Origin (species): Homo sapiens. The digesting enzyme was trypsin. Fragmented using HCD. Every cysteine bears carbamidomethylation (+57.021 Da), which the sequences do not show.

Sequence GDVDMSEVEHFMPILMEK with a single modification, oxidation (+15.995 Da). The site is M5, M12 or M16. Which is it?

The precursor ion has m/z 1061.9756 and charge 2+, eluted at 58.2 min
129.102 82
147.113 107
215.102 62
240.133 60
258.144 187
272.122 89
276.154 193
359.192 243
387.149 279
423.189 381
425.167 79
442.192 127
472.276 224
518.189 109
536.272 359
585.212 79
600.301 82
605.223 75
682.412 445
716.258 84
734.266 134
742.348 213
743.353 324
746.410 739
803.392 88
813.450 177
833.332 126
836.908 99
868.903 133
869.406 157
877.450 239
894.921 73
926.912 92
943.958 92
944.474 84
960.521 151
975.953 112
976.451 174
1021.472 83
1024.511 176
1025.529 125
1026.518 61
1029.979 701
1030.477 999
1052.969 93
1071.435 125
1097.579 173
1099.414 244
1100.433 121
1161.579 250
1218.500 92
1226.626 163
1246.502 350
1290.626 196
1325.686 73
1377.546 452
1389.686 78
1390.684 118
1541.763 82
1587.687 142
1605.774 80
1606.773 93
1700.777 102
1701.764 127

The residue carrying it is M16: GDVDMSEVEHFMPILM(ox)EK. Checked against y3 at 423.189, y6 at 746.410 and b12 at 1377.546: M16 fits, no fit for M12. The ions y3 at 423.189, y6 at 746.410 and b12 at 1377.546 fit M16 and not M5.

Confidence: 0.99
What each peak is: y1-H2O 129.102 | y1 147.113 | internal DV 215.102 | y2-H2O 258.144 | b3 272.122 | y2 276.154 | y3-CH4SO 359.192 | b4 387.149 | y3 423.189 | y4-CH4SO 472.276 | b5 518.189 | y4 536.272 | internal PILM(ox)E 600.301 | b6 605.223 | y6-CH4SO 682.412 | b7-H2O 716.258 | b7 734.266 | y6 746.410 | y13 2+ 803.392 | y7-CH4SO 813.450 | b8 833.332 | y14-CH4SO 2+ 836.908 | y14 2+ 868.903 | y14 2+ 13C 869.406 | y7 877.450 | y16-CH4SO 2+ 943.958 | y8-CH4SO 960.521 | y16 2+ 975.953 | y16 2+ 13C 976.451 | y8 1024.511 | p-CH4SO 2+ 1029.979 | p-CH4SO 2+ 13C 1030.477 | p-H2O 2+ 1052.969 | y9-CH4SO 1097.579 | y9 1161.579 | a11 1218.500 | y10-CH4SO 1226.626 | b11 1246.502 | y10 1290.626 | y11-CH4SO 1325.686 | b12 1377.546 | y11 1389.686 | y11 13C 1390.684 | y13-CH4SO 1541.763 | b14 1587.687 | y13 1605.774 | y13 13C 1606.773 | b15 1700.777